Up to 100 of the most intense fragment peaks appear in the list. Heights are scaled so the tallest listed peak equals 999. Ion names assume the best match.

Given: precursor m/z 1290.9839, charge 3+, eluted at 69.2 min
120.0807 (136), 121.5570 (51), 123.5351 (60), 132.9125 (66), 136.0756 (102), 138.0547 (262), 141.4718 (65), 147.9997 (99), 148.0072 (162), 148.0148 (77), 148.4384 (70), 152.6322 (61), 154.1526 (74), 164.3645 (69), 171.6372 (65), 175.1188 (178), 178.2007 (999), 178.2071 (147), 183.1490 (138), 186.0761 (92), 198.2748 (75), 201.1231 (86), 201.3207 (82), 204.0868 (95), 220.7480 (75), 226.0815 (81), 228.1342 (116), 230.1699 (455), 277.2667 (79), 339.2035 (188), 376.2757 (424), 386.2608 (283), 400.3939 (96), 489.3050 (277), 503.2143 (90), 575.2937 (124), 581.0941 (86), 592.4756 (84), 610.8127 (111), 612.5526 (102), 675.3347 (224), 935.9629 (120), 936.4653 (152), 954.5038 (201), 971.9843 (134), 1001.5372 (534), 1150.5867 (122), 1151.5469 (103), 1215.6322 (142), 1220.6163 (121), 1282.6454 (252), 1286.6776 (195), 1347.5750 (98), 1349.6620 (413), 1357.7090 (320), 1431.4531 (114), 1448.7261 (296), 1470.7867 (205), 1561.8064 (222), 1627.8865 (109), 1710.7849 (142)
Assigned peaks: 120.0807 is imm. F, 175.1188 is y1, 230.1699 is cleaved tag, 489.3050 is b2, 503.2143 is PEFE internal, 575.2937 is b8++, 610.8127 is b9++, 675.3347 is b10++, 935.9629 is b15++, 936.4653 is b15++ M+1, 1001.5372 is y10, 1151.5469 is b20++, 1215.6322 is y12, 1220.6163 is b9, 1286.6776 is y13, 1349.6620 is b10, 1357.7090 is y14, 1448.7261 is b11, 1470.7867 is y15, 1561.8064 is b12
Peptide candidates:
#1 MK[+229.1629]PEFESAAEVLHGDAESSGVLAAVDATVNEALAGR (confidence 90%)
Modified residues: a TMT 6/10/11-plex tag on K2; Mass error: -0.2 ppm; Explained intensity: 43%; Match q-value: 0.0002; Protein: Protein disulfide-isomerase A5 (Pdia5, Q921X9); Observed mass: 3869.930 Da

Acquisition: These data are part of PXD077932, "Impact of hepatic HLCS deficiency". The sample was obtained from Mus musculus. Experimental condition: run type: fraction series; material: liver; genotype: Hlcs floxed; time: 24 h fasted; tmt mix: eGFP-injected control and iCre-injected Hlcs liver knockout; fraction: 1. The protein sample was treated with trypsin for digestion. Acquisition: HCD on Orbitrap Fusion Lumos.